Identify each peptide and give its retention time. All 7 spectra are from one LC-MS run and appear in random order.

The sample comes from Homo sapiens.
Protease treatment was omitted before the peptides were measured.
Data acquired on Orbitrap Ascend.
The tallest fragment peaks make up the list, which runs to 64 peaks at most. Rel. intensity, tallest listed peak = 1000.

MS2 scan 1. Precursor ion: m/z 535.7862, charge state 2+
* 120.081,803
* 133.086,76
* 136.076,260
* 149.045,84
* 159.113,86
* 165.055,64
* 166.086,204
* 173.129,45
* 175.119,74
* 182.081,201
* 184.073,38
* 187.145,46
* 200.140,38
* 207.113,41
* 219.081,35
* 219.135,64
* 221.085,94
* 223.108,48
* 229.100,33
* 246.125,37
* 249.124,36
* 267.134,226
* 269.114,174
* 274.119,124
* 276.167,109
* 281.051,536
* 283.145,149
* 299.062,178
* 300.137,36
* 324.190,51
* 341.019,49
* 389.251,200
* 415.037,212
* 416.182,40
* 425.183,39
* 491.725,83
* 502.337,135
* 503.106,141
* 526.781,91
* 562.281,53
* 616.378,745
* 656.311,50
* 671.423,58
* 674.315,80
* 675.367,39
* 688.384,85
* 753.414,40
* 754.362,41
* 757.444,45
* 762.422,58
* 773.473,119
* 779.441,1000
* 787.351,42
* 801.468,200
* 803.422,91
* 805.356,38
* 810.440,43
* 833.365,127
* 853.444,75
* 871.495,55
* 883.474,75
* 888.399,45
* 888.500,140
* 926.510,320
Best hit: GSFYNLLTR
ID confidence: secure
Next best: nothing close
Marked peaks:
120.081: Imm-F
136.076: Imm-Y
175.119: y1
274.119: b3-H2O
276.167: y2
389.251: y3
425.183: internal FYN
502.337: y4
526.781: p-H2O++
616.378: y5
762.422: y6-NH3
779.441: y6
926.510: y7
tR = 89.9 min

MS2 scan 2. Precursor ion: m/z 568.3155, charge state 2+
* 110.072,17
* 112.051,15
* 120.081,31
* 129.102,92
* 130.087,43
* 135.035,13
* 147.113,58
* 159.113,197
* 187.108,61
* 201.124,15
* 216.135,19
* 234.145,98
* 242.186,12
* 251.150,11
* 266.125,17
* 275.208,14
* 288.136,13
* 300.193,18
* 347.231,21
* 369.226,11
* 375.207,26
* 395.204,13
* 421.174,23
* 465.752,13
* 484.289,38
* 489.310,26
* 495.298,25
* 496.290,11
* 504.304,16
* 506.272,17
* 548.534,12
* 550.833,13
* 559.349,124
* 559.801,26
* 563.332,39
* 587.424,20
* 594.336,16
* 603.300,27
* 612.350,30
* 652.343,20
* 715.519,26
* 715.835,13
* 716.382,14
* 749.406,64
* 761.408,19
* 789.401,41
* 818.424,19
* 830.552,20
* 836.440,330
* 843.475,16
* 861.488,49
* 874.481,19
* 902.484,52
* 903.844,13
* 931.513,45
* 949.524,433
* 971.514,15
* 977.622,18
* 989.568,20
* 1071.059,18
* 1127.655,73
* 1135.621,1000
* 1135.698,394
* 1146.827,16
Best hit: SVISHQHLSK
ID confidence: secure
Next best: nothing close
Marked peaks:
110.072: Imm-H
129.102: y1-H2O
130.087: y1-NH3
147.113: y1
159.113: a2
187.108: b2
201.124: internal IS
216.135: y2-H2O
234.145: y2
251.150: internal HL
266.125: internal HQ
300.193: b3
347.231: y3
375.207: y6++
395.204: b7++
484.289: y4
506.272: b5-H2O
559.801: p-NH3++
594.336: y5-H2O
612.350: y5
652.343: b6
749.406: y6
761.408: a7
789.401: b7
818.424: y7-H2O
836.440: y7
902.484: b8
931.513: y8-H2O
949.524: y8
971.514: b9-H2O
1135.621: p
Looks chimeric with: ASFDKAKLKK/2 at m/z 568.35, with y2 275.208, b4 421.174, y5 587.424, y6 715.519, y7 830.552, b8 861.488, y8 977.622
tR = 18.3 min

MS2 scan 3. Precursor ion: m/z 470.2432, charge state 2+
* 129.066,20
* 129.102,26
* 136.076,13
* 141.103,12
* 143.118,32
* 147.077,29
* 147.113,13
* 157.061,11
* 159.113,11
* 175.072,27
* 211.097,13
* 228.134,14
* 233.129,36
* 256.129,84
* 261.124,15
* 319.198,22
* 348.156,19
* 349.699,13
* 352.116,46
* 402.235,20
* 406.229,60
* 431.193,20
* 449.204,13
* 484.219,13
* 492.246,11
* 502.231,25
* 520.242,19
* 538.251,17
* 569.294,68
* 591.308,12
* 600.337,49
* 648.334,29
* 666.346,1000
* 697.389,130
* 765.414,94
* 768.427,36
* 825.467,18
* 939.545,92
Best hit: SSVPYSTAK
ID confidence: secure
Next best: nothing close
Marked peaks:
129.102: y1-H2O
136.076: Imm-Y
147.077: a2
147.113: y1
157.061: b2-H2O
175.072: b2
233.129: internal PY-CO
256.129: b3-H2O
261.124: internal PY
319.198: y3
348.156: internal PYS
406.229: y4
449.204: internal PYST
520.242: internal PYSTA
569.294: y5
648.334: y6-H2O
666.346: y6
765.414: y7
tR = 25.3 min

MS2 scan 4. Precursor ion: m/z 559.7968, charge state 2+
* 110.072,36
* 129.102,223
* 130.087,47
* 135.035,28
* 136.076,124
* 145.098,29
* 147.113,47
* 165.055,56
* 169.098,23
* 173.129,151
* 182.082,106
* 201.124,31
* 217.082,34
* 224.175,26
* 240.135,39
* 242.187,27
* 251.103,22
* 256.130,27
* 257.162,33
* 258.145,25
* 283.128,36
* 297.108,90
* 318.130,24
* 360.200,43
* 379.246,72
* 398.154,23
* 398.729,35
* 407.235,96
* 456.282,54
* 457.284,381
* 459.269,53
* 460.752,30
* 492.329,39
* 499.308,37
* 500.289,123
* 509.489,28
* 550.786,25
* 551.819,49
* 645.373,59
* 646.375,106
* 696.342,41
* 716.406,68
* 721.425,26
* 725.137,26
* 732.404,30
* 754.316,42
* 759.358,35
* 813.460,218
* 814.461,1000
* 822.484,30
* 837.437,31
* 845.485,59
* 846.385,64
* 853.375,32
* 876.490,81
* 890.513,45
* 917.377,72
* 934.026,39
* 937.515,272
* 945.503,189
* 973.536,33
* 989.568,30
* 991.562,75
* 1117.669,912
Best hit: KIHLQTTDY
ID confidence: secure
Next best: nothing close
Marked peaks:
110.072: Imm-H
136.076: Imm-Y
182.082: y1
224.175: b2-H2O
242.187: b2
297.108: y2
379.246: b3
398.154: y3
460.752: b8-NH3++
492.329: b4
550.786: p-H2O++
822.484: b7
937.515: b8
tR = 42.8 min

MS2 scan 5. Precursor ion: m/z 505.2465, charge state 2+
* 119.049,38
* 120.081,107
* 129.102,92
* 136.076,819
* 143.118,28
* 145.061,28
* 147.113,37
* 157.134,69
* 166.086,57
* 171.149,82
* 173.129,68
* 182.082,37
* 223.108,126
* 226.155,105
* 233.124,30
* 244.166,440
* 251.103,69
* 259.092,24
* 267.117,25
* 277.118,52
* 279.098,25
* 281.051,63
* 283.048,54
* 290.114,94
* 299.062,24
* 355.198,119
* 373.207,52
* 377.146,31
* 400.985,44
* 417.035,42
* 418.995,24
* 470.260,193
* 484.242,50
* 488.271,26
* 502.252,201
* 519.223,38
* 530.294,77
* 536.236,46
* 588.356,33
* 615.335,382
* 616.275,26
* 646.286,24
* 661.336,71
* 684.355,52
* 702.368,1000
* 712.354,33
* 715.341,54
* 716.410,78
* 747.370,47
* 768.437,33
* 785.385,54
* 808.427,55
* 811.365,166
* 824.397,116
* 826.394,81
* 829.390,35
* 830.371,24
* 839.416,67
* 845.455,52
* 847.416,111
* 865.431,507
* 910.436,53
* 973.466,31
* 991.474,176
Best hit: GSYSLEEPK
ID confidence: secure
Next best: nothing close
Marked peaks:
129.102: y1-H2O
136.076: Imm-Y
145.061: b2
147.113: y1
223.108: internal SY-CO
226.155: y2-H2O
244.166: y2
251.103: internal SY
259.092: internal EE
290.114: b3-H2O
355.198: y3-H2O
373.207: y3
377.146: b4-H2O
484.242: y4-H2O
502.252: y4
615.335: y5
684.355: y6-H2O
702.368: y6
847.416: y7-H2O
865.431: y7
tR = 40.4 min

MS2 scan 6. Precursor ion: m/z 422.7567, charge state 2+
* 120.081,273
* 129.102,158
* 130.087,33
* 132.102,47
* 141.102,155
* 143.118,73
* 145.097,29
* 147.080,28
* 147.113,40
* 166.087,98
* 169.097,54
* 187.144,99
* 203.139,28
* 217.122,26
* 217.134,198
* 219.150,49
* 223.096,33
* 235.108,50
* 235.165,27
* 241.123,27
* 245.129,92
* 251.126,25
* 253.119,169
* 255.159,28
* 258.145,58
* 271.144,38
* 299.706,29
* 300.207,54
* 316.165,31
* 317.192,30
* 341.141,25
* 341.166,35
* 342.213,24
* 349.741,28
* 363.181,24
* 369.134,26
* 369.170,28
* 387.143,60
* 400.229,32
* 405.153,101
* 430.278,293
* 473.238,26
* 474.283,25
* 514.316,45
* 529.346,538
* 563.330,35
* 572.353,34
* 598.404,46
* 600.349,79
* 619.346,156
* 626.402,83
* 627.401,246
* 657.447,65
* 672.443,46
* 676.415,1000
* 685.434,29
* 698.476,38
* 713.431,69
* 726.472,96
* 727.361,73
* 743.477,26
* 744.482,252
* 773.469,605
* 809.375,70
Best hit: APFVARAL
ID confidence: secure
Next best: nothing close
Marked peaks:
120.081: Imm-F
132.102: y1
141.102: a2
169.097: b2
203.139: y2
217.134: internal PF-CO
245.129: internal PF
316.165: b3
342.213: y3-NH3
430.278: y4
474.283: internal FVAR
529.346: y5
676.415: y6
773.469: y7
tR = 64.2 min

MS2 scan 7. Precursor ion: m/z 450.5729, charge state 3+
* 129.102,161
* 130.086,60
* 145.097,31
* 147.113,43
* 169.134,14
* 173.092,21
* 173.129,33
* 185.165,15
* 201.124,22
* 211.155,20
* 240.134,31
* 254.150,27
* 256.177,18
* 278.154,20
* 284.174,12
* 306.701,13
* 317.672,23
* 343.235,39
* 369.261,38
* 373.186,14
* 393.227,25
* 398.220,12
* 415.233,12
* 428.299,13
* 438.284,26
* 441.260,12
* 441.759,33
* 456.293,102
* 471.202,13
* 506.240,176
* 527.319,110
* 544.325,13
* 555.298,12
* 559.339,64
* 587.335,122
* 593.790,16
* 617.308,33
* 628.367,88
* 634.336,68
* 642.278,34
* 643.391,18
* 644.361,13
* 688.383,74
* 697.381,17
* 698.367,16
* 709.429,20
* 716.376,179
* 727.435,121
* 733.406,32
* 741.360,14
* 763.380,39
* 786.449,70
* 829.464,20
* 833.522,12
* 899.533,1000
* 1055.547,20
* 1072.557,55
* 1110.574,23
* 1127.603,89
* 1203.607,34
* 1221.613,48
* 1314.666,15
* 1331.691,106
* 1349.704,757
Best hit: RVISMEKGGNMK
ID confidence: secure
Next best: nothing close
Marked peaks:
129.102: y1-H2O
130.086: y1-NH3
147.113: y1
256.177: b2
278.154: y2
317.672: y6++
369.261: b3
373.186: y7-H2O++
428.299: a4
438.284: b4-H2O
456.293: b4
506.240: y5
559.339: a5
587.335: b5
593.790: b11-NH3++
617.308: y6-NH3
634.336: y6
688.383: a6
698.367: b6-H2O
716.376: b6
763.380: y7
1072.557: b10
1203.607: b11
1349.704: p
tR = 25.2 min